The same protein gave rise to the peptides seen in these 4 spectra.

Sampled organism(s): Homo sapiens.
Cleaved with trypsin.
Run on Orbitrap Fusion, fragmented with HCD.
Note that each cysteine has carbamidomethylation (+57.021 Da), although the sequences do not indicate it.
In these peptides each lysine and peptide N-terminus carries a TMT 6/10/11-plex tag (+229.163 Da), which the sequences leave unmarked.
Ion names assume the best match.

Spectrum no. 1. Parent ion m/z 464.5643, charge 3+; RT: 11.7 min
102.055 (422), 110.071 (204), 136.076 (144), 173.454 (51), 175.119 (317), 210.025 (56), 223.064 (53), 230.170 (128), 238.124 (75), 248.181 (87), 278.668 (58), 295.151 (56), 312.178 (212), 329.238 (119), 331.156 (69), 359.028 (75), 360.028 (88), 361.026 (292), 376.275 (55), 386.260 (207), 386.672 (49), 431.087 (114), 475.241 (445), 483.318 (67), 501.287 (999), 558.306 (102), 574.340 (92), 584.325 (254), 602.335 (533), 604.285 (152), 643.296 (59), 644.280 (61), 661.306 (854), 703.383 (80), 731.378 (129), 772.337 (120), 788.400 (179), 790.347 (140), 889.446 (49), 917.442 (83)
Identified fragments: [(102.055, "E immonium"), (110.071, "H immonium"), (136.076, "Y immonium"), (175.119, "y1"), (230.170, "tag ion"), (238.124, "y3^2+"), (295.151, "y2-17"), (312.178, "y2"), (329.238, "b1"), (331.156, "y5^2+"), (386.260, "b2"), (386.672, "y6-18^2+"), (475.241, "y3"), (501.287, "b3"), (574.340, "a4"), (584.325, "b4-18"), (602.335, "b4"), (604.285, "y4"), (643.296, "y5-18"), (644.280, "y5-17"), (661.306, "y5"), (703.383, "a5"), (731.378, "b5"), (772.337, "y6-18"), (788.400, "b6"), (790.347, "y6"), (889.446, "a7"), (917.442, "b7")]
Best match: VGDTEGEYHR (prob. 99%)

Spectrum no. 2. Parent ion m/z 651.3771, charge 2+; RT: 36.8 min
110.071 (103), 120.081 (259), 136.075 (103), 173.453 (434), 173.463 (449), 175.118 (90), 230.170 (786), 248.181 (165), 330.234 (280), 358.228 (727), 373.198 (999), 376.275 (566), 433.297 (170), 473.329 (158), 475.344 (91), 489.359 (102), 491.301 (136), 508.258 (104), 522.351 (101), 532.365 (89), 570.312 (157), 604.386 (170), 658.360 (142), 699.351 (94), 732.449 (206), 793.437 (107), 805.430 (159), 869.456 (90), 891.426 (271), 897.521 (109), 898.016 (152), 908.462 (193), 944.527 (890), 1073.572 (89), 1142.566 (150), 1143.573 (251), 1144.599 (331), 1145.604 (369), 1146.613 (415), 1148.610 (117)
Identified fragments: [(230.170, "tag ion"), (330.234, "a1"), (358.228, "b1"), (376.275, "y1"), (433.297, "y2"), (532.365, "y3"), (570.312, "b3"), (699.351, "b4"), (732.449, "y5"), (869.456, "b6"), (908.462, "b7-18"), (944.527, "y7")]
Best match: QPDEAVGK (prob. 99%)

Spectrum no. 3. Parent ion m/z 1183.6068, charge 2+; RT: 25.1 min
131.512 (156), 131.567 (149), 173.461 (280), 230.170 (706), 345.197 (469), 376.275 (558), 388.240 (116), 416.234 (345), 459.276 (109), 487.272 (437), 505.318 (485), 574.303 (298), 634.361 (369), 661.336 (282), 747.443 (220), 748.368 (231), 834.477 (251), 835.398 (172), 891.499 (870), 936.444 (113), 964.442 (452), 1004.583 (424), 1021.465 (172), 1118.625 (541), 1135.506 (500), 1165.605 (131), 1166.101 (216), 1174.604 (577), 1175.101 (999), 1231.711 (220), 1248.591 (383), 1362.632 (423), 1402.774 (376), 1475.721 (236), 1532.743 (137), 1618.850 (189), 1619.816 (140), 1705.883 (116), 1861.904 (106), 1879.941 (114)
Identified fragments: [(230.170, "tag ion"), (345.197, "b1"), (376.275, "y1"), (388.240, "a2"), (416.234, "b2"), (459.276, "a3"), (487.272, "b3"), (505.318, "y2"), (574.303, "b4"), (634.361, "y3"), (661.336, "b5"), (747.443, "y4"), (748.368, "b6"), (834.477, "y5"), (835.398, "b7"), (891.499, "y6"), (936.444, "a8"), (964.442, "b8"), (1004.583, "y7"), (1021.465, "b9"), (1118.625, "y8"), (1135.506, "b10"), (1174.604, "precursor-18^2+"), (1175.101, "precursor-17^2+"), (1231.711, "y9"), (1248.591, "b11"), (1362.632, "b12"), (1402.774, "y11"), (1475.721, "b13"), (1532.743, "b14"), (1618.850, "y13"), (1705.883, "y14"), (1861.904, "b17"), (1879.941, "y16")]
Best match: DAASSSSEGNLNLGSLEEK (prob. 99%)

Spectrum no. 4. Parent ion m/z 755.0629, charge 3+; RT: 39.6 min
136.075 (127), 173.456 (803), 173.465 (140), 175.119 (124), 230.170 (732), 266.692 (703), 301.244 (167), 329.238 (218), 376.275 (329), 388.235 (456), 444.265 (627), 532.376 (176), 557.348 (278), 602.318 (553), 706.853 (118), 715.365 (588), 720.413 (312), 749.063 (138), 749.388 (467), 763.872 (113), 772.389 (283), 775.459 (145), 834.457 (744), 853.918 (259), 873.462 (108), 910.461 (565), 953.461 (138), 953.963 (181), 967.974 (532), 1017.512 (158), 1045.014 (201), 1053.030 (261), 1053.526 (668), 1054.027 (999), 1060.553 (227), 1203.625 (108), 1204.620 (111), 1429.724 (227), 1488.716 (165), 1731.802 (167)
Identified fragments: [(136.075, "Y immonium"), (230.170, "tag ion"), (266.692, "y2^2+"), (301.244, "a1"), (329.238, "b1"), (376.275, "y1"), (388.235, "y4^2+"), (444.265, "b2"), (532.376, "y2"), (557.348, "b3"), (602.318, "y8^2+"), (706.853, "y10-17^2+"), (715.365, "y10^2+"), (720.413, "b4"), (749.063, "precursor-18^3+"), (749.388, "precursor-17^3+"), (763.872, "y11-17^2+"), (772.389, "y11^2+"), (775.459, "y4"), (834.457, "b5"), (853.918, "y12^2+"), (873.462, "y5-17"), (910.461, "y13^2+"), (967.974, "y14^2+"), (1060.553, "b7"), (1203.625, "y8"), (1204.620, "y8 isotope"), (1429.724, "y10"), (1488.716, "b11"), (1731.802, "b13")]
Best match: VDLYNPEGQQDQDRK (prob. 99%)

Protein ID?
A-kinase anchor protein 4 (AKAP4, Q5JQC9).

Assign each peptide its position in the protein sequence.
VDLYNPEGQQDQDRK (26-40), DAASSSSEGNLNLGSLEEK (59-77), VGDTEGEYHR (140-149), QPDEAVGK (833-840).

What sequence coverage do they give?
6% (52 of 854 residues).